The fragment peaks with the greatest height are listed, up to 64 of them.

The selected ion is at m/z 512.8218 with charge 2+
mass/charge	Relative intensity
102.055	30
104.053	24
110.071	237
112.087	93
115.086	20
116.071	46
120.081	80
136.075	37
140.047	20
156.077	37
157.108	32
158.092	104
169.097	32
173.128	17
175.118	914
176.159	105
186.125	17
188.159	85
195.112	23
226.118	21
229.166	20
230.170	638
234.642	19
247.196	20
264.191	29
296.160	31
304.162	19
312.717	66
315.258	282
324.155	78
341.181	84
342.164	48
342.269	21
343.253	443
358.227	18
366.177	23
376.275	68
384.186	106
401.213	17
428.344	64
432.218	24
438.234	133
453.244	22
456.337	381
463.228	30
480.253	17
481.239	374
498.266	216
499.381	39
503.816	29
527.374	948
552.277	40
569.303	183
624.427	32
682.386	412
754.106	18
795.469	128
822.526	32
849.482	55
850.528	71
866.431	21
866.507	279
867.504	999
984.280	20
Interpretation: [TMT6plex]-IIAPPER
Confidence: secure
Alternative assignments: -
Calculated mass: 1023.6280 Da
Precursor error: +1.0 ppm
Explained intensity: 66%
Cleavages seen: 6 of 6
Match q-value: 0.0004
Measured neutral mass: 1023.629 Da
Stretches of unproven order: none
Peaks accounted for: 102.055 = imm. E; 112.087 = imm. R-NH3; 157.108 = y1-H2O; 158.092 = y1-NH3; 169.097 = AP internal; 175.118 = y1; 195.112 = PP internal; 230.170 = tag ion; 304.162 = y2; 315.258 = a1; 324.155 = PPE internal; 343.253 = b1; 384.186 = y3-NH3; 401.213 = y3; 428.344 = a2; 456.337 = b2; 480.253 = y4-H2O; 481.239 = y4-NH3; 498.266 = y4; 499.381 = a3; 503.816 = prec-H2O++; 527.374 = b3; 552.277 = y5-NH3; 569.303 = y5; 624.427 = b4; 682.386 = y6; 822.526 = a6; 850.528 = b6

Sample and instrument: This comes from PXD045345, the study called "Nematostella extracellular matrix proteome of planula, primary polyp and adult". The specimen is from Nematostella vectensis. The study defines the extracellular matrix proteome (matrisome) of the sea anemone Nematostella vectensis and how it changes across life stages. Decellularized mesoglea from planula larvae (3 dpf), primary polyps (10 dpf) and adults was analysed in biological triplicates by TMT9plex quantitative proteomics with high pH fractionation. Recorded for this sample: material: decellularized mesoglea (extracellular matrix). The sample was digested using trypsin. MS instrument: Q Exactive.